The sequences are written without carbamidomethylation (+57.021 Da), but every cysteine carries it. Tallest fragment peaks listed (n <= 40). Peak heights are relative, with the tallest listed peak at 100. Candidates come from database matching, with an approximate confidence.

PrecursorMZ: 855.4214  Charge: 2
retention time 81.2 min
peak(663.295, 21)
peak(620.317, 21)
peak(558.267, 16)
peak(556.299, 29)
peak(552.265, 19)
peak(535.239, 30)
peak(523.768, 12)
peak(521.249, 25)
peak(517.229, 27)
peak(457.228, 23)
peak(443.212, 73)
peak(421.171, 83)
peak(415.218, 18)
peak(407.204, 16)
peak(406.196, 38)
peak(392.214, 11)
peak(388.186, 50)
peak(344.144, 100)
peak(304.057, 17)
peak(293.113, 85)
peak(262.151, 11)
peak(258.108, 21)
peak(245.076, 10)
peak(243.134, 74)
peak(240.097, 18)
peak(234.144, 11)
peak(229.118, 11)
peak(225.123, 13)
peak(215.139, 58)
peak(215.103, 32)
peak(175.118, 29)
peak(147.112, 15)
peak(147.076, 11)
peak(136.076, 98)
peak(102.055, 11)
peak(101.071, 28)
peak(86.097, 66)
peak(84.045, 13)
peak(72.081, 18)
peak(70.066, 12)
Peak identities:
72.081: V immonium
84.045: E-H2O immonium
86.097: L/I immonium
101.071: Q immonium
102.055: E immonium
147.112: y1+
215.103: b2+
234.144: y2+
344.144: b3+
392.214: y4+
415.218: a4+
443.212: b4+
457.228: internal DEVI
556.299: b5+
Best match: VDEVISSLDTMQSASK
Estimated confidence: 0.90
Runners-up: none
Mods: none; Formula: C70H120N18O29S; Precursor mass error: +5.4 ppm; Explained intensity: 35%; Source protein: Transcriptional coregulator SSA1 (SSA1, J9VZ70); Location: 570-585; Neutral mass: 1708.828 Da

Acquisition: The sample material stems from Cryptococcus neoformans VNI. Conditions of this sample: strain: clinical isolate 2807 (VNI); material: cytoplasmic protein extract of yeast cells; medium: minimal medium. Cleaved with trypsin. The mass spectrometer was Q Exactive HF.